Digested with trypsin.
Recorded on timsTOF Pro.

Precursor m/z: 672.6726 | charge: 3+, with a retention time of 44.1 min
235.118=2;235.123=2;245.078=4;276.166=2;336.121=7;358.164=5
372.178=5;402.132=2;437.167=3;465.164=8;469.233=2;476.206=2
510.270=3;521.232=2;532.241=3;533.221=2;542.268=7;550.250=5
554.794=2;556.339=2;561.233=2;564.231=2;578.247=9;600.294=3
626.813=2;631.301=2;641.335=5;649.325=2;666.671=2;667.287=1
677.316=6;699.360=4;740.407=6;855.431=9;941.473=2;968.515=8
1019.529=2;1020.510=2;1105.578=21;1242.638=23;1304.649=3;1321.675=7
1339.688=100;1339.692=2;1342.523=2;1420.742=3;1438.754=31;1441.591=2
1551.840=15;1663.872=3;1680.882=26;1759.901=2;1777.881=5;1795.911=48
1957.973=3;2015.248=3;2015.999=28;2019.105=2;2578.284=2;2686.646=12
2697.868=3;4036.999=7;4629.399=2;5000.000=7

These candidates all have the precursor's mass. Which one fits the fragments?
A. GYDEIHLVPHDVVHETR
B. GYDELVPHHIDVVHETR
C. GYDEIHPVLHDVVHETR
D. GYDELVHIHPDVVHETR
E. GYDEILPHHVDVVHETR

It's B: GYDELVPHHIDVVHETR. b and y ions with a match: 12 for A, 17 for B, 13 for C, 14 for D and 12 for E.

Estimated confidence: confident, 99%
Explained peaks:
* 235.118 = internal PH
* 245.078 = internal DE
* 276.166 = y2
* 336.121 = b3
* 372.178 = internal PHH
* 437.167 = a4
* 465.164 = b4
* 542.268 = y4
* 550.250 = a5
* 578.247 = b5
* 641.335 = y5
* 666.671 = precursor-H2O+++
* 677.316 = b6
* 699.360 = internal PHHIDV
* 740.407 = y6
* 855.431 = y7
* 968.515 = y8
* 1105.578 = y9
* 1242.638 = y10
* 1321.675 = y11-H2O
* 1339.688 = y11
* 1420.742 = y12-H2O
* 1438.754 = y12
* 1551.840 = y13
* 1663.872 = y14-NH3
* 1680.882 = y14
* 1777.881 = y15-H2O
* 1795.911 = y15
* 2015.999 = precursor